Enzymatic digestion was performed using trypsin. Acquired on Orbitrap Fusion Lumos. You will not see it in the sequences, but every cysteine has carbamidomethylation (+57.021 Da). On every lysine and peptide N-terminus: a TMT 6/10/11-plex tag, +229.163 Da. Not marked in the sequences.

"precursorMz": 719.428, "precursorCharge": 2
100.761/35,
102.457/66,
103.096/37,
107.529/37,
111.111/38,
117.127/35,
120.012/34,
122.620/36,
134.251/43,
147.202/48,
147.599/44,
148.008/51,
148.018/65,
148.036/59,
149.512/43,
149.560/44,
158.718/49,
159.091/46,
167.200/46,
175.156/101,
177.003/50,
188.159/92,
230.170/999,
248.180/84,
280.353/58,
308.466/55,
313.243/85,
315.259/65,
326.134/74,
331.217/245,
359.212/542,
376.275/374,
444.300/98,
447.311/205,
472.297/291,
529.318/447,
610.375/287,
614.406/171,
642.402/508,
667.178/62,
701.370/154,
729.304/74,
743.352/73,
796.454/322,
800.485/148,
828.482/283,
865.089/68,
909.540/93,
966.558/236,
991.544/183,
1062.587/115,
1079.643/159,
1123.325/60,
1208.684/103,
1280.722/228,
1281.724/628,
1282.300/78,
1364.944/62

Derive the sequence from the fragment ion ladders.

The precursor appears at m/z 719.428 with charge 2+; its neutral mass is 1436.841 Da.

y series, reading in from the C-terminus, initial value water plus a proton (19.018):
y1 376.275: +357.257 = K(+229.16)
y2 447.311: +71.036 = A
y3 610.375: +163.064 = Y
y4 796.454: +186.079 = W
y5 909.540: +113.086 = L/I
y6 966.558: +57.018 = G
y7 1079.643: +113.085 = L/I
Between the last y ion and the whole peptide (MH+): 358.21 = E with the terminal +229.16

b ions read from the N-terminal end; the starting point is a proton (1.007):
b1 359.212: +358.205 = E with the terminal +229.16
b2 472.297: +113.085 = L/I
b3 529.318: +57.021 = G
b4 642.402: +113.084 = L/I
b5 828.482: +186.080 = W
b6 991.544: +163.062 = Y
b7 1062.587: +71.043 = A
Final b -> MH+ less water: 357.25 = K(+229.16)

The assignment is EIGLWYAK, and calculation gives its mass as 1436.843 Da. These steps cannot tell L from I.

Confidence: very strong
Fragment annotation: y1 376.28; y2 447.31; y3 610.38; y4 796.45; y5 909.54; y6 966.56; y7 1079.64; b1 359.21; b2 472.30; b3 529.32; b4 642.40; b5 828.48; b6 991.54; b7 1062.59; a1 331.22; a2 444.30; a4 614.41; a5 800.49; imm. W 159.09; intact tag 230.17